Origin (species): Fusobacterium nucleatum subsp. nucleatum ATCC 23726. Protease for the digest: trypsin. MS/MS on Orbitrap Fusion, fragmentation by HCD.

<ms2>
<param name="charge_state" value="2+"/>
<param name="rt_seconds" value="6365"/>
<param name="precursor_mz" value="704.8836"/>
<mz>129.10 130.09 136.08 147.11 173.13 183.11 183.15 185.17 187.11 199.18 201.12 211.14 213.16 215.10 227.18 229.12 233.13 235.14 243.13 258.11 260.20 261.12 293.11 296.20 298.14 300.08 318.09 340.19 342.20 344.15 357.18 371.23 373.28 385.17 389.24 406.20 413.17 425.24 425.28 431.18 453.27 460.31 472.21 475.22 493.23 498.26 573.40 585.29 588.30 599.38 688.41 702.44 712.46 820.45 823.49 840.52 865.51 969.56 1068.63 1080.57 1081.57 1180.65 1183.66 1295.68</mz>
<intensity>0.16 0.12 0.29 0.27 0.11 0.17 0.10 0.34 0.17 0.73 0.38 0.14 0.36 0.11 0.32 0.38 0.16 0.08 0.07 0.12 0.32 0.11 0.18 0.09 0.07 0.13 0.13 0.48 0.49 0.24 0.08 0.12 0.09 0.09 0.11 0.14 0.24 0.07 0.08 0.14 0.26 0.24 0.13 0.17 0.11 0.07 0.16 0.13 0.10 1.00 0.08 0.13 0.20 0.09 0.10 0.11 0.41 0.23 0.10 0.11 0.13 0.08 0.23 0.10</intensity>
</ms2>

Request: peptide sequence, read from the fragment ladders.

A neutral mass of 1407.753 Da follows from the precursor at m/z 704.8836 with charge 2+.

Reading from the C-terminal end, the y series starts at water plus a proton (19.018):
y1 147.11: +128.09 = K
y2 260.20: +113.09 = L/I
y3 373.28: +113.08 = L/I
y4 460.31: +87.03 = S
y5 573.40: +113.09 = L/I
y6 702.44: +129.04 = E
y7 865.51: +163.07 = Y
y(n) 1180.65: +315.14 = a gap that could be E + W
y(n) 1295.68: +115.03 = D
How far from the last y ion to MH+? 113.08 = L/I

b series, read from the N-terminus, starting from a proton (1.007):
b2 229.12: +228.11 = a gap that could be D + L/I, or E + V, or M + P
b3 344.15: +115.03 = D
b4 431.18: +87.03 = S

The complement of y 865.51 lies 113.08 from b 431.18: L/I

The matched sequence, IDDSIYELSLLK, has a theoretical mass of 1407.750 Da. Note that the steps do not separate L from I.

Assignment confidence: 99%
Explained peaks: y1 147.11; y2 260.20; y3 373.28; y4 460.31; y5 573.40; y6 702.44; y7 865.51; y10 1180.65; y11 1295.68; b2 229.12; b3 344.15; b4 431.18; y1-H2O 129.10; y1-NH3 130.09; b4-H2O 413.17; a2 201.12; int(DDS-H2O) 300.08; int(DDS) 318.09; int(IYE) 406.20; int(SIYE) 493.23; imm Y 136.08
Likely also present: ILDVEQLPLEIK, charge 2, m/z 705.42; its peaks: b2 227.18; b3 342.20; y3 389.24; y5 599.38; y6 712.46; y7 840.52; y8 969.56; y9 1068.63; y10 1183.66